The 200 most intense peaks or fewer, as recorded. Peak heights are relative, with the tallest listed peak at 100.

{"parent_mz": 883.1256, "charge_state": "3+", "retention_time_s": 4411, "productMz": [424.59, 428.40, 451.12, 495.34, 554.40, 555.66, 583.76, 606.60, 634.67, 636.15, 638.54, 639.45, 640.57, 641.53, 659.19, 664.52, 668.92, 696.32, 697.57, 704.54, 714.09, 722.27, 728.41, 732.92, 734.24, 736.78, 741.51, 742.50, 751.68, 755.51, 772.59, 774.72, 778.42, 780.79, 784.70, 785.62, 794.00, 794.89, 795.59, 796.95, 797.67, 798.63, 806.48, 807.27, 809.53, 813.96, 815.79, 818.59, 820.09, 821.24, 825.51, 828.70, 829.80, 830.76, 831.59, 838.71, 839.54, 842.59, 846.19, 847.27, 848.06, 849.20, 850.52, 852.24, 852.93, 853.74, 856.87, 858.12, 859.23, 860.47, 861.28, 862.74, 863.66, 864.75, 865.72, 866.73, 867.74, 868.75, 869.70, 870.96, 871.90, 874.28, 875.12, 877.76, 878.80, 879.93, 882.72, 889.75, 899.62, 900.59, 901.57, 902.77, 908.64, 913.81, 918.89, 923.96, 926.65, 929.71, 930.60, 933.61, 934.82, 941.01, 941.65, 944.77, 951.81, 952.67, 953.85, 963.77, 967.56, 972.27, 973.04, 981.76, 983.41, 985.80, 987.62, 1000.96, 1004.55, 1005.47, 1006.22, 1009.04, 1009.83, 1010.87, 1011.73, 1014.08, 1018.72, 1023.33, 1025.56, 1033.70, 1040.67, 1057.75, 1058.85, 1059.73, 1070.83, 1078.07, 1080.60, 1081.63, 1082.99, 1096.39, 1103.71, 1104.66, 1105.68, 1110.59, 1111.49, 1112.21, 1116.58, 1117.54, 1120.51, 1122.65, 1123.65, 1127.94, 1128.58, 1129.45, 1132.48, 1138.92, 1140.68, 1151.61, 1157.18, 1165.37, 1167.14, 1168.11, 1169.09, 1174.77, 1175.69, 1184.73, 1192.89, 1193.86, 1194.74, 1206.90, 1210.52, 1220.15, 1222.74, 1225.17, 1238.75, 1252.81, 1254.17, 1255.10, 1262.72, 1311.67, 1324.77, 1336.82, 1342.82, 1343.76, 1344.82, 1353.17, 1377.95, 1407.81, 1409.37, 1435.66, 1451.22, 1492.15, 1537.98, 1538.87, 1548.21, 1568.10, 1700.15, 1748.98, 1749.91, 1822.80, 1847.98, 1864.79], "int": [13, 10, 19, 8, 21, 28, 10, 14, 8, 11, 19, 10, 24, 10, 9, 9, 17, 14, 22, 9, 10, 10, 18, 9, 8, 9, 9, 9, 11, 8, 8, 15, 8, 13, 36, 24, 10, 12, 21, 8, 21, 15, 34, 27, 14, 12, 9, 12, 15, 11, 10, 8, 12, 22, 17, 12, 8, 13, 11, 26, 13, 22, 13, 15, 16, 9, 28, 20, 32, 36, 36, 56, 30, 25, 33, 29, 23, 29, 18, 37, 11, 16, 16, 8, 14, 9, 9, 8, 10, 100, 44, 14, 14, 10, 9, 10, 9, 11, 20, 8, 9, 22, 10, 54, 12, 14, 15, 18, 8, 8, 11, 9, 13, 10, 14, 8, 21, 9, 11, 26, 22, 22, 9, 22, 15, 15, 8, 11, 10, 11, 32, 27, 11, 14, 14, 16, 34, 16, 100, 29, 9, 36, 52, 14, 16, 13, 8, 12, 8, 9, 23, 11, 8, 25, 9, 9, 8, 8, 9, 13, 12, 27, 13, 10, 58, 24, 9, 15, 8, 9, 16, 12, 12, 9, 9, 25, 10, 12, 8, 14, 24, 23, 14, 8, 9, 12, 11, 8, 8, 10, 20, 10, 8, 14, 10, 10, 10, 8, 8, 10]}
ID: SLVAAPVEIAEC(pam)GPEPIPYPDPALK, fairly high
Calculated monoisotopic mass: 2646.3615 Da | Mass error: -2.5 ppm | Explained intensity: 16% | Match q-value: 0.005 | Source protein: Neurobeachin (Nbea, Q9EPN1) | Residues: 1739-1763 | Species: Mus musculus | Precursor neutral mass: 2646.355 Da | Residues the ladder does not order: S1-V3, P6-E8, I9-A10, P14-E15, P16-I17, P18-Y19, P20-D21, P22-K25
Fragment matches:
428.40: y4
668.92: y12++
697.57: y13++
784.70: y14++
849.20: y15++
865.72: b17-H2O++
900.59: y8
901.57: y8 M+1
941.01: y17++
1004.55: b19++
1080.60: b11
1103.71: y20++
1110.59: y10
1174.77: y22++
1311.67: b13
1336.82: y12

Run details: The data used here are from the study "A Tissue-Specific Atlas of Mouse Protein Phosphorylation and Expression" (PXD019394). Biological source: Mus musculus. Conditions of this sample: run type: fraction series; material: brain; extract: whole proteome, in-gel tryptic digest; fraction: 1. The digest was prepared with trypsin. Spectra from LTQ Orbitrap, fragmentation method CID. Fragment m/z values are accurate only to about 0.5.